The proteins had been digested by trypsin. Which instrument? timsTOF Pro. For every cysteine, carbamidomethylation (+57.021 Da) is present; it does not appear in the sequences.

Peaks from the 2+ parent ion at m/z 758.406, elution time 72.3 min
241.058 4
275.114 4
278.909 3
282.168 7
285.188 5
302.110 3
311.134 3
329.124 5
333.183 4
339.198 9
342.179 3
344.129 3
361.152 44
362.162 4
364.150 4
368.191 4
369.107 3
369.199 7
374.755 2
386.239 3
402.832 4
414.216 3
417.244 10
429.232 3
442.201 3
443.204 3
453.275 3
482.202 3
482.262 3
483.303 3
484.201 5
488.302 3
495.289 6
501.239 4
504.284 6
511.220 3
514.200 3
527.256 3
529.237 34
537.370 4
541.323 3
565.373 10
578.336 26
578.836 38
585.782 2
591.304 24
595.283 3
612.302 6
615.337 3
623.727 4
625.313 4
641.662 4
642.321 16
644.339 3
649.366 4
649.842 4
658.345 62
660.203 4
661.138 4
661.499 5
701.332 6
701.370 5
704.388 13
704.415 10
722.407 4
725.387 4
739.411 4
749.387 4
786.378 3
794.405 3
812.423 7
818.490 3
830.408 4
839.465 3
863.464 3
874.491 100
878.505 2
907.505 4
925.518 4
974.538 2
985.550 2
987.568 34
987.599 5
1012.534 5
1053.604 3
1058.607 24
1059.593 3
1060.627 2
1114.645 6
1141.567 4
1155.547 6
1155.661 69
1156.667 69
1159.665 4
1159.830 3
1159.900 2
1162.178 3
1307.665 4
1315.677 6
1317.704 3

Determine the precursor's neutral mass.
1514.797 Da, i.e. (m/z − 1.00728) × 2.

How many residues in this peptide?
14 residues.

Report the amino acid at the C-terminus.
Arginine [R].

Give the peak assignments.
y3 +LER (417.24); y4 +S (504.28); y5 +S (591.30); y6 +L (704.39); y8 +GL (874.49); y9 +L (987.57); y10 +A (1058.61); y11 +P (1155.66); y11++ (578.34); y12 +C (1315.68); y12++ (658.35); b3 +SLC (361.15); b5 +PA (529.24); b6 +L (642.32); b8 +GL (812.42); b9 +L (925.52); b10 +S (1012.53); y8-NH3++ (429.23); y12-NH3++ (649.84); b5-H2O (511.22); b8-H2O (794.41); b9-H2O (907.51); precursor-H2O++ (749.39); internal CPA (329.12); internal PALG (339.20); y11++ iso1 (578.84); y11 iso1 (1156.67)

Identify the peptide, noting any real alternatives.
#1 SLCPALGLLSSLER | confident

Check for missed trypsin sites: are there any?
No missed cleavages.

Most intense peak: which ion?
The annotation at m/z 874.491 is y8, which stands for the last 8 residues (GLLSSLER), charge 1+.

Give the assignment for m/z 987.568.
The signal at m/z 987.568 corresponds to y9, namely the last 9 residues (LGLLSSLER), charge 1+.

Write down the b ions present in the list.
b3, b5, b6, b8, b9 and b10.